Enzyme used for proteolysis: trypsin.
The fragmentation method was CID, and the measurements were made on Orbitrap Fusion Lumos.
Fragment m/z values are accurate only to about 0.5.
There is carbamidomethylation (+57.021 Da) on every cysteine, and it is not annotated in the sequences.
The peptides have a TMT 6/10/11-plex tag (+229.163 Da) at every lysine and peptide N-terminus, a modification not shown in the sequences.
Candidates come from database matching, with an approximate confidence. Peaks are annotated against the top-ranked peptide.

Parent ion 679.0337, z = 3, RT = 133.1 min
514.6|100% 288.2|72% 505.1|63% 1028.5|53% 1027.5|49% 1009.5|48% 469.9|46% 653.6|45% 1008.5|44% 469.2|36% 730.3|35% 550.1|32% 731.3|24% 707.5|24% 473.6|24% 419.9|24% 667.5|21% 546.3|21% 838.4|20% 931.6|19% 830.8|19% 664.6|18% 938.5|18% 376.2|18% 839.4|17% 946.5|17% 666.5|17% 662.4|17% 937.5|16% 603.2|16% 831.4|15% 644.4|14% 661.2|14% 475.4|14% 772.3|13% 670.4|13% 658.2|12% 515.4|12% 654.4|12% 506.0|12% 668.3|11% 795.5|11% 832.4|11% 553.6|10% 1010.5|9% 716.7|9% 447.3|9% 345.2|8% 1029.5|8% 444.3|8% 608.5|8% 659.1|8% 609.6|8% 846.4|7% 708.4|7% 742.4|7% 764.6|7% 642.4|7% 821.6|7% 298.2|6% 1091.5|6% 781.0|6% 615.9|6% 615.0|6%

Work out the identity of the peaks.
- y2, 288.2
- y3, 345.2
- y4, 444.3
- y7, 730.3
- y8, 831.4
- y10, 1027.5
- y10²⁺, 514.6
- y11²⁺, 550.1
- b4, 707.5
- b5, 838.4
- b6, 937.5
- b6²⁺, 469.2
- b7, 1008.5
- b8²⁺, 553.6
- b10²⁺, 653.6
- b14²⁺, 846.4
- b10-H2O²⁺, 644.4
- b4 13C, 708.4

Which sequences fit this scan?
SINYMVAPVTGNDVGIR [99%]

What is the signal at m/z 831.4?
The ion y8 gives the peak at m/z 831.4; it corresponds to the last 8 residues (TGNDVGIR), charge 1+.

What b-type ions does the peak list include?
b4, b5, b6, b7, b8, b10 and b14.

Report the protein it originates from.
Syntenin-1 (SDCBP, O00560), residues 88 to 104.

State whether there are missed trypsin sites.
None were missed.